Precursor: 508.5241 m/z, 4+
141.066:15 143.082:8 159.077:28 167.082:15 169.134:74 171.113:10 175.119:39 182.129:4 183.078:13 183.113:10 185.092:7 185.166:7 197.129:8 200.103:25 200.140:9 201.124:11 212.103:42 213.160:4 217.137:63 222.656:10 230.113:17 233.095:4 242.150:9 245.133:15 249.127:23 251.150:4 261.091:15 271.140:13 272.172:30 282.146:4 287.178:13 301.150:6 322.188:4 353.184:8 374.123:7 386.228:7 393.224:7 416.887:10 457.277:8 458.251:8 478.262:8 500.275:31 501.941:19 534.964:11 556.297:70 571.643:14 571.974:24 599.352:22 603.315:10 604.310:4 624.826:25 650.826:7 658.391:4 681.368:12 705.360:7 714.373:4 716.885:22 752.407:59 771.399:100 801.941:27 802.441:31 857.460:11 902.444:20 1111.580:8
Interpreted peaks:
175.119 → y1
222.656 → y3^2
287.178 → y4^2
386.228 → y6^2
1111.580 → y9
556.297 → y9^2
624.826 → y10^2
416.887 → y10^3
681.368 → y11^2
716.885 → y12^2
478.262 → y12^3
752.407 → y13^2
501.941 → y13^3
801.941 → y14^2
534.964 → y14^3
159.077 → b2
230.113 → b3
301.150 → b4
857.460 → y15-17^2
141.066 → b2-18
212.103 → b3-18
500.275 → b11-18^2
143.082 → internal AA
171.113 → internal VA
200.103 → internal AQ
242.150 → internal VAA
251.150 → internal LH
271.140 → internal AAQ
322.188 → internal ALH
393.224 → internal AALH
802.441 → y14^2 iso1
Candidate sequences:
1. ASAAQVAALHPNETPELRR (99%)
PTMs: none | Formula: C86H143N29O28 | Theoretical neutral mass: 2030.0657 Da | Precursor mass error: +0.8 ppm | Explained intensity: 52% | Backbone bonds with an ion: 13 of 18 | Order not fixed by the main ion series: A1-S2, P11-E13, T14-P15, L17-R18

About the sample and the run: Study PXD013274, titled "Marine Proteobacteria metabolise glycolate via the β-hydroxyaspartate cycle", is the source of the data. The sample comes from Paracoccus denitrificans PD1222. The sample: strain: PD1222; material: cells; time: mid-exponential phase; extract: SDS lysate, tryptic peptides (SP3). Proteins were subjected to digestion with trypsin. Instrument for these spectra: Q Exactive.